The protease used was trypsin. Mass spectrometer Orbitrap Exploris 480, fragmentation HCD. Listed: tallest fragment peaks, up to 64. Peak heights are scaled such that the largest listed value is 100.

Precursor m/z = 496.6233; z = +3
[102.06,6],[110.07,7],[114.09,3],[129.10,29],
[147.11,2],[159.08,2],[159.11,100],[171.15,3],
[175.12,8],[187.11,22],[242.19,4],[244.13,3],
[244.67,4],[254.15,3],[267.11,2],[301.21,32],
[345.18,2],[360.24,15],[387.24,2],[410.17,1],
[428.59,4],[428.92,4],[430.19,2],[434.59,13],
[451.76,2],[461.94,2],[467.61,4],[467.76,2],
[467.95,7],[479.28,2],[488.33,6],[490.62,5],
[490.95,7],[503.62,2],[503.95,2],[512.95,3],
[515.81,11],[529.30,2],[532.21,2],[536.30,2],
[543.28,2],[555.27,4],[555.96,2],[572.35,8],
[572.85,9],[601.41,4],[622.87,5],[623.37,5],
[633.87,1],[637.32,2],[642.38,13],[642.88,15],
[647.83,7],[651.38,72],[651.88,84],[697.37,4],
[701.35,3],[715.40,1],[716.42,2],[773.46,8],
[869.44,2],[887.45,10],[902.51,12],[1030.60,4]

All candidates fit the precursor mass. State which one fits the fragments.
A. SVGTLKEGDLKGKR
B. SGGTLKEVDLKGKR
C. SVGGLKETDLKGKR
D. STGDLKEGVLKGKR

A, i.e. SVGTLKEGDLKGKR.

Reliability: very high
Peak labels: immonium E (102.06), int(GT) (159.08), a2 (159.11), y1 (175.12), b2 (187.11), int(LK) (242.19), b3 (244.13), y4^2+ (244.67), y5^2+ (301.21), b4 (345.18), y3 (360.24), y7^2+ (387.24), int(KEGD) (430.19), y12^3+ (434.59), y8^2+ (451.76), y13^3+ (467.61), y13^3+ 13C (467.95), y4 (488.33), prec-H2O^3+ (490.62), prec-NH3^3+ (490.95), y9^2+ (515.81), y10^2+ (572.35), y10^2+ 13C (572.85), y5 (601.41), y11^2+ (622.87), y11^2+ 13C (623.37), y12-H2O^2+ (642.38), y12-H2O^2+ 13C (642.88), y12^2+ (651.38), y12^2+ 13C (651.88), b7 (715.40), y7 (773.46), b9-H2O (869.44), b9 (887.45), y8 (902.51), y9 (1030.60)